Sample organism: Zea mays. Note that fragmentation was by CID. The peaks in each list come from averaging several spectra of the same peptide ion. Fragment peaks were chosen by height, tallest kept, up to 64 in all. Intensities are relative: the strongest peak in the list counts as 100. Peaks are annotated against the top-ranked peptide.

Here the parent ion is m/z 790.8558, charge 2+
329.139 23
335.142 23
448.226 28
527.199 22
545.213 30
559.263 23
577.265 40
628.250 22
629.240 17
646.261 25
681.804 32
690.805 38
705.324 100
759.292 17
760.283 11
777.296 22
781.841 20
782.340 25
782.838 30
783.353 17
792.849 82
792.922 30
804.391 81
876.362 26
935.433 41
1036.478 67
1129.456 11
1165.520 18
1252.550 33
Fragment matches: 335.142 -> y2 +C[Carbamidomethyl]R, 448.226 -> y3 +I, 577.265 -> y4 +E, 705.324 -> y5 +Q, 804.391 -> y6 +V, 935.433 -> y7 +M, 1036.478 -> y8 +T, 1165.520 -> y9 +E, 1252.550 -> y10 +S, 690.805 -> y11^2+ +Q, 329.139 -> b3 +AEQ, 545.213 -> b5 +SE, 646.261 -> b6 +T, 777.296 -> b7 +M, 876.362 -> b8 +V, 559.263 -> y4-H2O, 681.804 -> y11-H2O^2+, 527.199 -> b5-H2O, 628.250 -> b6-H2O, 629.240 -> b6-NH3, 759.292 -> b7-H2O, 760.283 -> b7-NH3, 781.841 -> precursor-H2O^2+, 782.340 -> precursor-NH3^2+, 782.838 -> precursor-NH3^2+ iso1, 783.353 -> precursor-NH3^2+ iso2
Proposed peptides:
  AEQSETMVQEIC[Carbamidomethyl]R (confident, 99%)
Modifications: carbamidomethylation on C12 | Theoretical neutral mass: 1579.6970 Da | Explained intensity: 87% | Stretches of unproven order: A1-E2, C12-R13